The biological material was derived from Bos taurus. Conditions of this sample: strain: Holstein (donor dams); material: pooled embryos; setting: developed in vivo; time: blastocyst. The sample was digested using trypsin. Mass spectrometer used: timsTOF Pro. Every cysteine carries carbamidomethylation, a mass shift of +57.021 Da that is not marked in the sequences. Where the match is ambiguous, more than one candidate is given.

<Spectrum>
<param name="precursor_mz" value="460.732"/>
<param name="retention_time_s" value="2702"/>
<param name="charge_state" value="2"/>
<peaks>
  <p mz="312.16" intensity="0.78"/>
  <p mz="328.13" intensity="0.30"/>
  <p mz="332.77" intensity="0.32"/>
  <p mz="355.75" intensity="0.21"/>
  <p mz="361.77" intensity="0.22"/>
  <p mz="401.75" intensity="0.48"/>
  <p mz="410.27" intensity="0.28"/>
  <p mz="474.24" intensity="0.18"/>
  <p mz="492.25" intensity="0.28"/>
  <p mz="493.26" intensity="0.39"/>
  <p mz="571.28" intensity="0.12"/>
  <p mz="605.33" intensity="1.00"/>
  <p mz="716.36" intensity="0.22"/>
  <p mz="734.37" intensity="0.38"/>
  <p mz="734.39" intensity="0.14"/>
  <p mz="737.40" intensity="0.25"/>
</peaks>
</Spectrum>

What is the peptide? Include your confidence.
  WELYPGR - 98%

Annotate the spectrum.
312.16,y(3)-NH3
474.24,y(4)-H2O
492.25,y(4)
605.33,y(5)
716.36,y(6)-H2O
734.39,y(6)

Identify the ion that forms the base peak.
Peak at m/z 605.33, assigned y(5): the last 5 residues (LYPGR), charge 1+.

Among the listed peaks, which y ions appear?
y4, y5 and y6.

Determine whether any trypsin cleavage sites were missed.
None.

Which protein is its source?
TCL1 family AKT coactivator B (TCL1B, G3N1Y7), residues 86 to 92.